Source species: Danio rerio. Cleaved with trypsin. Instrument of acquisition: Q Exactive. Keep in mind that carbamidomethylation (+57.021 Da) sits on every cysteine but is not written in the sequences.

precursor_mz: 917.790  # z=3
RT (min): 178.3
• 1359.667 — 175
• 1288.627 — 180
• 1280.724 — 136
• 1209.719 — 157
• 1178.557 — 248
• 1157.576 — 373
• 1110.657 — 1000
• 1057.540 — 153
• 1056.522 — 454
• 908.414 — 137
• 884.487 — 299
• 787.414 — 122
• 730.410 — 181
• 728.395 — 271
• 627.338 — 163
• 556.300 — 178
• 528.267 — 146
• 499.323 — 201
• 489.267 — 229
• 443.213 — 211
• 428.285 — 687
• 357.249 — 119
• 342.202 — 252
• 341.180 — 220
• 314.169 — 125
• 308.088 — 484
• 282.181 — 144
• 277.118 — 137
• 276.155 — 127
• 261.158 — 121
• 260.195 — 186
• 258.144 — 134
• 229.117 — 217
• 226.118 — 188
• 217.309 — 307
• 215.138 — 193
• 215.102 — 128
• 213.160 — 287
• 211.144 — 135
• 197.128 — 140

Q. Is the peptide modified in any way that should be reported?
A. No modification to report.

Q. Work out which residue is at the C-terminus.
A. Lysine, i.e. K.

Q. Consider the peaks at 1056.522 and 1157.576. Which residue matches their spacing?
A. gap=101.054; residue=threonine (T); residue mass=101.048

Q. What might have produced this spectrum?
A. IVEFLQGFDEITAMTGDGVNDAPALK
Estimated confidence: very high, 99%

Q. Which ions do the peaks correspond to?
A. 197.13 int. IT-H2O, 213.16 b2, 215.14 int. IT, 229.12 int. VE, 260.20 y2, 261.16 int. FL, 277.12 int. EF, 282.18 int. PAL, 342.20 b3, 428.29 y4, 489.27 b4, 499.32 y5, 728.40 y7, 730.41 b6, 787.41 y16++, 884.49 y9, 1056.52 y11, 1157.58 y12, 1178.56 b10, 1288.63 y13, 1359.67 y14
Further peaks fit a co-eluting peptide: DVVEIAVPENLVGAILGK, charge 2, m/z 918.53; its peaks: 215.10 b2, 314.17 b3, 443.21 b4, 556.30 b5, 627.34 b6, 1110.66 y11, 1209.72 y12